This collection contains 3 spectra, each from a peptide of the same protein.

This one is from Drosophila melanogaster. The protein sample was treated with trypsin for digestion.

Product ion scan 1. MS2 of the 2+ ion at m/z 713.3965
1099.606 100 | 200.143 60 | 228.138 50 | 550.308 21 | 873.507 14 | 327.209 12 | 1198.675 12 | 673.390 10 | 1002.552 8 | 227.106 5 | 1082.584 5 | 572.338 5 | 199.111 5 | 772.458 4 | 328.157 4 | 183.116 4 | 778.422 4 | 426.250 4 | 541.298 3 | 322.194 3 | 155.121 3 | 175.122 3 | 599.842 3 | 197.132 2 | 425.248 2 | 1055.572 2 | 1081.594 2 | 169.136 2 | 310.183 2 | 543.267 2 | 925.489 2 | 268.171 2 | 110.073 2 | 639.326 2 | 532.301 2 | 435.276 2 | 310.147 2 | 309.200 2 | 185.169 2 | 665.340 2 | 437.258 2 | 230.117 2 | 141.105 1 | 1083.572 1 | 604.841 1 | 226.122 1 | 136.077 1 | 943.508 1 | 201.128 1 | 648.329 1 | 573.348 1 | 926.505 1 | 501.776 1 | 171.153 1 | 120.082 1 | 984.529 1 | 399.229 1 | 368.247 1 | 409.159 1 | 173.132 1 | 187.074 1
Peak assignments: H immonium at 110.073; F immonium at 120.082; int VP-CO at 169.136; int TV-CO at 173.132; y1 at 175.122; int TV-H2O at 183.116; int VP at 197.132; int PE-CO at 199.111; a2 at 200.143; int TV at 201.128; int PE at 227.106; b2 at 228.138; b3-H2O at 309.200; int PET-H2O at 310.147; b3-NH3 at 310.183; y2 at 322.194; b3 at 327.209; int PET at 328.157; y3 at 435.276; y7(2+) at 437.258; y8(2+) at 501.776; y9-H2O(2+) at 541.298; y9(2+) at 550.308; y4 at 572.338; y10(2+) at 599.842; int PETVTH at 665.340; y5 at 673.390; y6 at 772.458; y7 at 873.507; y8 at 1002.552; y9-H2O at 1081.594; y9-NH3 at 1082.584; y9 at 1099.606; y10 at 1198.675
Proposed sequence: NIVPETVTHLFR
Certainty: 0.99

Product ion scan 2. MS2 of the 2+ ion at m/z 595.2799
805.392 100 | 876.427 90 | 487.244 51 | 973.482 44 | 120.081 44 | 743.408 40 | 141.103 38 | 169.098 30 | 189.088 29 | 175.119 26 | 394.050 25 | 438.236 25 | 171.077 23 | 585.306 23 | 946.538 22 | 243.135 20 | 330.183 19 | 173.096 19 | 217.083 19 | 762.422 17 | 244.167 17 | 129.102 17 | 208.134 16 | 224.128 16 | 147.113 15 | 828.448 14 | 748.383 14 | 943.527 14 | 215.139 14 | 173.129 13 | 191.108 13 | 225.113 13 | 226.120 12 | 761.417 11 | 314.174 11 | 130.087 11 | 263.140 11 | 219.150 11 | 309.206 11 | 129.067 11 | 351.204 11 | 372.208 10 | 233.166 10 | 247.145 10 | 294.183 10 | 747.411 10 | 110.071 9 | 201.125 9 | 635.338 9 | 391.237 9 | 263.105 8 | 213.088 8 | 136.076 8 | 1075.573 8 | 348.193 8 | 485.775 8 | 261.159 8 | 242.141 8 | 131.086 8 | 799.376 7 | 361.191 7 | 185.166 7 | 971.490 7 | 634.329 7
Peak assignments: F immonium at 120.081; int AG at 129.067; y1-H2O at 129.102; y1-NH3 at 130.087; Y immonium at 136.076; int PA-CO at 141.103; y1 at 147.113; int PA at 169.098; a2 at 189.088; int DP at 213.088; b2 at 217.083; int PAG at 226.120; y2 at 294.183; y3 at 351.204; y4 at 438.236; y9(2+) at 487.244; y5 at 585.306; y7 at 805.392; y8 at 876.427; y9 at 973.482
Proposed sequence: TDPAGYFSGFK
Certainty: 0.99

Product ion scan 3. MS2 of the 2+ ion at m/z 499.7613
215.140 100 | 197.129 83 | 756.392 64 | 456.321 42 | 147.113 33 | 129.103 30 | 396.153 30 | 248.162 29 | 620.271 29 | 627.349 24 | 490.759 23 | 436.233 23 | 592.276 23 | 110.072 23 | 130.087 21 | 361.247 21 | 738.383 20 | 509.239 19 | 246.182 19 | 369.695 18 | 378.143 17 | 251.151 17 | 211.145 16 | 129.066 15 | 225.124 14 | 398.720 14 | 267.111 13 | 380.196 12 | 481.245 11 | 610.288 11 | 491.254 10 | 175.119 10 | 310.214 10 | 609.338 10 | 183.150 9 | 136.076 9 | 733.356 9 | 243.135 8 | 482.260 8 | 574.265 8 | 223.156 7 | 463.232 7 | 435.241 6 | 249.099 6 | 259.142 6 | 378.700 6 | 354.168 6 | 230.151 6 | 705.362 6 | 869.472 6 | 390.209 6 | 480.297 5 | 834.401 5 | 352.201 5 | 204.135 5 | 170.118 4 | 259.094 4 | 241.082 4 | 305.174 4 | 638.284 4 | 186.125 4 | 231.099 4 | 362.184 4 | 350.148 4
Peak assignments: H immonium at 110.072; y1-H2O at 129.103; y1-NH3 at 130.087; y1 at 147.113; a2 at 215.140; int HL-CO at 223.156; b2-H2O at 225.124; y2-H2O at 230.151; int EE-CO at 231.099; int EE-H2O at 241.082; b2 at 243.135; y2 at 248.162; int EH-H2O at 249.099; int HL at 251.151; int EE at 259.094; int EH at 267.111; y5-H2O(2+) at 305.174; int HLT at 352.201; b3-H2O at 354.168; y3 at 361.247; int EHL-H2O at 362.184; y6-H2O(2+) at 369.695; int EEH-H2O at 378.143; y6(2+) at 378.700; int EHL at 380.196; int EEH at 396.153; y7(2+) at 435.241; y4-H2O at 480.297; int EHLT at 481.245; parent-H2O(2+) at 490.759; parent-NH3(2+) at 491.254; int IEEH at 509.239; y5-H2O at 609.338; a5 at 610.288; b5-H2O at 620.271; y5 at 627.349; b5 at 638.284; b6-H2O at 733.356; y6-H2O at 738.383; y6 at 756.392; b7-H2O at 834.401; y7 at 869.472
Proposed sequence: EIEEHLTK
Certainty: 0.99

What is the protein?
Proteasome subunit alpha type-6 (Prosalpha1, Q9XZJ4).

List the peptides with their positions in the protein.
NIVPETVTHLFR (60-71), TDPAGYFSGFK (154-164), EIEEHLTK (232-239).

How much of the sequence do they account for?
Sequence coverage: 31/244 residues, 13%.